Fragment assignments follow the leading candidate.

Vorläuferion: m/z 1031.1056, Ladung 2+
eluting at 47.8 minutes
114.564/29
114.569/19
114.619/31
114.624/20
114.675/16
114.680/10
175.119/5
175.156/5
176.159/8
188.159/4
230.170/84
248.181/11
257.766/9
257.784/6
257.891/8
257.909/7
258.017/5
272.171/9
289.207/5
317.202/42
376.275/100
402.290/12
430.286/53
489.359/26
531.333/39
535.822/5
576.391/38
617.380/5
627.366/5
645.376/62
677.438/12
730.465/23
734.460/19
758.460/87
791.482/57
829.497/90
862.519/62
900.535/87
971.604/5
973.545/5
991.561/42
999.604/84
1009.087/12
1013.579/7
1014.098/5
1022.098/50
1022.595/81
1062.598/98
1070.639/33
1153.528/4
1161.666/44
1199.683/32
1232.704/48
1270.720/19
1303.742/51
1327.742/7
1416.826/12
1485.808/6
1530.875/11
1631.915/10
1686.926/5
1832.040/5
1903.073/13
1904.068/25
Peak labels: {"y1": 376.28, "y2": 489.36, "y3": 576.39, "y4": 677.44, "y5": 734.46, "y6": 791.48, "y7": 862.52, "y8": 991.56, "y9": 1062.60, "y10": 1161.67, "y11": 1232.70, "y12": 1303.74, "y13": 1416.83, "y14": 1530.88, "y15": 1631.92, "b1": 317.20, "b2": 430.29, "b3": 531.33, "b4": 645.38, "b5": 758.46, "b6": 829.50, "b7": 900.54, "b8": 999.60, "b9": 1070.64, "b10": 1199.68, "b11": 1270.72, "b12": 1327.74, "b14": 1485.81, "y8-H2O": 973.55, "b4-H2O": 627.37, "a1": 289.21, "a2": 402.29, "a4": 617.38, "a5": 730.47, "a8": 971.60, "precursor-H2O++": 1022.10, "precursor-NH3++": 1022.60, "tag ion": 230.17}
Top candidate: [TMT6plex]-SLTNLAAVAEAGGTSLK[TMT6plex]
Est. probability: 99%
Close rivals: -
PTMs: a TMT 6/10/11-plex tag on the N-terminus and a TMT 6/10/11-plex tag on K17
Formula: C84[13C]8H159N21[15N]2O29
Theoretical neutral mass: 2060.1883 Da
Bond coverage: 16 of 16
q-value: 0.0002
Residues the ladder does not order: none

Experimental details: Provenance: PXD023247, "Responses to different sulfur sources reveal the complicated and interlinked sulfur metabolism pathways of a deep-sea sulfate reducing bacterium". Taxon: Oceanidesulfovibrio marinus. Conditions of this sample: run type: fraction series; strain: CS1; material: cells. The digest was prepared with trypsin. Fragment spectra were generated by HCD and measured on Q Exactive Plus.